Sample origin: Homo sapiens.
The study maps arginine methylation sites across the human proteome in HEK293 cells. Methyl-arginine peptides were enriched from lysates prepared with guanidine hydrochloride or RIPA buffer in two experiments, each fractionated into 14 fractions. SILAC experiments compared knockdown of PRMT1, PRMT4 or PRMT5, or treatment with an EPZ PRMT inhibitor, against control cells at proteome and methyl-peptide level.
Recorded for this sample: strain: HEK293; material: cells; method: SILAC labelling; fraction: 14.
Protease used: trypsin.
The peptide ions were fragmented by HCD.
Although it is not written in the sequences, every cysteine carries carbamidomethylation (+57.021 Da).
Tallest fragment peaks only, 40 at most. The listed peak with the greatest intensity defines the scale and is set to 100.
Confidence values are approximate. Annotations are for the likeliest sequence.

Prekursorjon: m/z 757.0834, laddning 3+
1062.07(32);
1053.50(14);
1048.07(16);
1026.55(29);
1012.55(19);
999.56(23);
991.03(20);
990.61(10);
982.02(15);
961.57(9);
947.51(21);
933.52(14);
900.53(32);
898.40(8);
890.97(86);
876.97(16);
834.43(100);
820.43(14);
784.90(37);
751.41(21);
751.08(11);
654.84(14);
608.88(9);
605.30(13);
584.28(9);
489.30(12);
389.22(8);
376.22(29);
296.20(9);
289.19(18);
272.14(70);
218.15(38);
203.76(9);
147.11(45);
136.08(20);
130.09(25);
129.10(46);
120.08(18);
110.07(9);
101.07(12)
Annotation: 147.11 (y1 +K); 218.15 (y2 +A); 289.19 (y3 +A); 376.22 (y4 +S); 489.30 (y5 +I); 961.57 (y9); 608.88 (y11^2 +RV); 999.56 (y20^2); 272.14 (b2 +RD); 584.28 (b6); 1053.50 (b11); 605.30 (b12^2 +R); 654.84 (b13^2 +V); 784.90 (b15^2 +PY); 834.43 (b16^2 +V); 890.97 (b17^2 +I); 947.51 (b18^2 +I); 991.03 (b19^2 +S); 1026.55 (b20^2 +A); 1062.07 (b21^2 +A); 129.10 (y1-H2O); 130.09 (y1-NH3); 1048.07 (y21-H2O^2); 982.02 (b19-H2O^2); 751.08 (p-H2O^3); 751.41 (p-NH3^3); 136.08 (imm Y)
Putative peptide: RDPGSAPSLGDRVPYVIISAAK
ID confidence: very strong, 99%
Lower-ranked matches: -
Mods: none
Formula: C100H165N29O31
Precursor error: +2.5 ppm
Share of listed intensity explained: 82%
Cleavages seen: 12 of 21
Stretches of unproven order: R1-D2, P3-A6, P7-D11, P14-Y15